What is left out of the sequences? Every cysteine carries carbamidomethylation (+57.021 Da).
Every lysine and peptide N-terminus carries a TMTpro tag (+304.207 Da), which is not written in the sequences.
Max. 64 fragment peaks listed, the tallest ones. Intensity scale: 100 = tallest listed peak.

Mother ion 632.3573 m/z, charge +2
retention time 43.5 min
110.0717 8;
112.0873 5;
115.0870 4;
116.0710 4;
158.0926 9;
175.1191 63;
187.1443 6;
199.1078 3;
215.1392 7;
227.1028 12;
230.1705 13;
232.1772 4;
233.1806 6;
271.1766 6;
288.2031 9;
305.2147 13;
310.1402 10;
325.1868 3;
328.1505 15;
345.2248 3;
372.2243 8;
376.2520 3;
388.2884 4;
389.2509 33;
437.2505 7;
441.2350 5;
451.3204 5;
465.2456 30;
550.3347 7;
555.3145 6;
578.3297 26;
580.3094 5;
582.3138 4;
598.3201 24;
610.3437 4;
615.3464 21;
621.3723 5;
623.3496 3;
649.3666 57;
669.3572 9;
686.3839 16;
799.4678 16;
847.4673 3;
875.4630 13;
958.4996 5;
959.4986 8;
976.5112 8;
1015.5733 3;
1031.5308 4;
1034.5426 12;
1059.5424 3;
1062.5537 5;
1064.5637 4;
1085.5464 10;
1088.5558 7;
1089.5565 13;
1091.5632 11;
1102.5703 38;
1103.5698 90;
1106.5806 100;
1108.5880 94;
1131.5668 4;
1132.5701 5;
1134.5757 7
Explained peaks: 112.09 imm R-NH3; 158.09 y1-NH3; 175.12 y1; 271.18 y2-NH3; 288.20 y2; 305.21 whole tag; 310.14 int(PET-H2O); 328.15 int(PET); 372.22 y3-NH3; 389.25 y3; 437.25 a1; 441.24 int(PETL); 465.25 b1; 550.33 a2; 578.33 b2; 598.32 y5-NH3; 615.35 y5; 621.37 a3; 623.35 p-H2O++; 649.37 b3; 669.36 y6-NH3; 686.38 y6; 799.47 y7; 847.47 a5; 875.46 b5; 958.50 b6-H2O; 976.51 b6
Peptide: CIAPETLR 99%
Modifications: only the fixed ones
Molecular formula: C48[13C]7H95N13[15N]2O16S
Monoisotopic mass: 1262.6977 Da
Precursor mass error: +1.8 ppm
Share of listed intensity explained: 45%
Protein's organism: Homo sapiens
Residues the ladder does not order: P4-E5

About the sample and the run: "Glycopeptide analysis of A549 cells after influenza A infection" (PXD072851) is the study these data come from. The sample: organism: Homo sapiens; influenza A virus; strain: A549; material: cells; fraction: F14. The proteins underwent trypsin digestion. Peptide fragmentation: HCD.